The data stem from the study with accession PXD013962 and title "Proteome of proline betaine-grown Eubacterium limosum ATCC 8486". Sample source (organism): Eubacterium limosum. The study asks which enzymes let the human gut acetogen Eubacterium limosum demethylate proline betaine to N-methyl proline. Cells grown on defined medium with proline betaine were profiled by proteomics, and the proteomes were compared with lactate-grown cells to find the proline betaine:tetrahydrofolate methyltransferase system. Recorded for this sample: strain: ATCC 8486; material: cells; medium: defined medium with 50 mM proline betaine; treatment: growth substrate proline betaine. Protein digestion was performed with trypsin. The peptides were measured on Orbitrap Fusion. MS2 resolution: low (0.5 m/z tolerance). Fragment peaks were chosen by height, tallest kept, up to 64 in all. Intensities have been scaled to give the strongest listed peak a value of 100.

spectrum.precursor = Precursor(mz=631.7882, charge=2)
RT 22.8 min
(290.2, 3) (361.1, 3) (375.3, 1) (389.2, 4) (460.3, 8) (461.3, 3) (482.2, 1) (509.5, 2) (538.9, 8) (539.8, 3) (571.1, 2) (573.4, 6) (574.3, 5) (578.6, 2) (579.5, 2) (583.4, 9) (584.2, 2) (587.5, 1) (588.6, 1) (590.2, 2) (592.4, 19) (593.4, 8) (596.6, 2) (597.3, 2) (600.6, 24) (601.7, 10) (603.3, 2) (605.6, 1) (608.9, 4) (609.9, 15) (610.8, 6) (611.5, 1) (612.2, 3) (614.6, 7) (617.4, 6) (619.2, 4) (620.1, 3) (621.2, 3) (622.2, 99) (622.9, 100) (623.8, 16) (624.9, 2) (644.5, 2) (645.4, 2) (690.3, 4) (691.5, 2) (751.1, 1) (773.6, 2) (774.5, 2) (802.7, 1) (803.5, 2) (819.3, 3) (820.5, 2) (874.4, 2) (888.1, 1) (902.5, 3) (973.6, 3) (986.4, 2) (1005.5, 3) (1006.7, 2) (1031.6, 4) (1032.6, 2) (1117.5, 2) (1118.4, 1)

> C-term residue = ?
Arginine, symbol R.

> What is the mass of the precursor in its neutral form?
(m/z − 1.00728) × 2 = 1261.562 Da.

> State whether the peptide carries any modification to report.
Yes (carbamidomethylation on C1).

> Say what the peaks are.
prec-18^2	622.9
y4	460.3
y5	573.4
b5	619.2
b6	690.3
y9	1031.6
y3	389.2
b9	973.6
y8	902.5
b3	361.1
y2	290.2
y4 iso1	461.3
y9 iso1	1032.6
b8	874.4

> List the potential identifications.
C(cam)AEEEALAVDR - 0.99

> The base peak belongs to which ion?
mz=622.9; ion=prec-18^2; description=the whole peptide after loss of water

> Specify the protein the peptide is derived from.
Class I SAM-dependent methyltransferase (PTZ04_10035, A0ABT5UNS7), residues 223 to 233; it is shared, with other genes numbering 1.

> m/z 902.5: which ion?
The peak at m/z 902.5 belongs to y8, i.e. the last 8 residues (EEALAVDR), charge 1+.